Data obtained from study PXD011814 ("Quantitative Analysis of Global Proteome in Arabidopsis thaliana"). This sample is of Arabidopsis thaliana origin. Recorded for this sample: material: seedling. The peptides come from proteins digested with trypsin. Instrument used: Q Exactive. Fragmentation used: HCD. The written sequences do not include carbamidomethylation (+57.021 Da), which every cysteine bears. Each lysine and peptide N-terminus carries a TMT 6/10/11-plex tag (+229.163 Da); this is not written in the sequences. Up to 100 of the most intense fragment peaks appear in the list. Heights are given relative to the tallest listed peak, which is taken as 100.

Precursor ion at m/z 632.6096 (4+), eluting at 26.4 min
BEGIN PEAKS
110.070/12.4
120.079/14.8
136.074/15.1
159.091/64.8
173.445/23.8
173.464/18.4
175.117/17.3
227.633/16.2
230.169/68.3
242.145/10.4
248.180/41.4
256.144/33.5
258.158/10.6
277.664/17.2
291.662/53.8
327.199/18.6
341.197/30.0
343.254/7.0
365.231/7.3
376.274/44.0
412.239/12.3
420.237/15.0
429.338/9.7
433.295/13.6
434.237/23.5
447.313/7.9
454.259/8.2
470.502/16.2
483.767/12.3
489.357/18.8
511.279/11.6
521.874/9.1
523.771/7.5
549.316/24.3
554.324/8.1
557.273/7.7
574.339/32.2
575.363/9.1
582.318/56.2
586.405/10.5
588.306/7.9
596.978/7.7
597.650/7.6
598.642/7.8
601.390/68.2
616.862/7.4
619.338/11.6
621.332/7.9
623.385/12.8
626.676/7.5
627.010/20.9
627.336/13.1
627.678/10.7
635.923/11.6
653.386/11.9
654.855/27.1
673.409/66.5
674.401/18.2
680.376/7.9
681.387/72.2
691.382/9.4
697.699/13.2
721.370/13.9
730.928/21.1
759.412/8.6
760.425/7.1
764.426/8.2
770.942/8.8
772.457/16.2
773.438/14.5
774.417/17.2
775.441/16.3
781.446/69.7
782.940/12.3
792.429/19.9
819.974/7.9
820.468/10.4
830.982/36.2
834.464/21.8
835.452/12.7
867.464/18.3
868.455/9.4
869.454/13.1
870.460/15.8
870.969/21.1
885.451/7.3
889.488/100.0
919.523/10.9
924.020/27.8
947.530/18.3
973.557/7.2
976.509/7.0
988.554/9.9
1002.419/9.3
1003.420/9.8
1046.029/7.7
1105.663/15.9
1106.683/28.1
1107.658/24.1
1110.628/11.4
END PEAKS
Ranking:
1. SHGAVWVTDKVPTGAIQFR, probability 99%
Theoretical neutral mass: 2526.4113 Da; Explained intensity: 49%; Backbone bonds with an ion: 14 of 18; Residues the ladder does not order: S1-H2, A15-F18
Fragment matches: 889.488 is y8 | 681.387 is b5 | 781.446 is y12++ | 230.169 is cleaved tag | 673.409 is y10++ | 159.091 is imm W | 582.318 is b4 | 291.662 is b4++ | 830.982 is y13++ | 256.144 is b3++ | 574.339 is int TDK | 341.197 is b5++ | 924.020 is y14++ | 434.237 is b6++ | 730.928 is y11++ | 792.429 is y7 | 947.530 is b14++ | 867.464 is b6 | 175.117 is y1 | 774.417 is y7-H2O | 227.633 is b2++ | 120.079 is imm F | 110.070 is imm H | 483.767 is b7++ | 511.279 is b3 | 988.554 is y9 | 691.382 is y6 | 454.259 is b2 | 554.324 is y13+++ | 819.974 is b11++ | 973.557 is y15++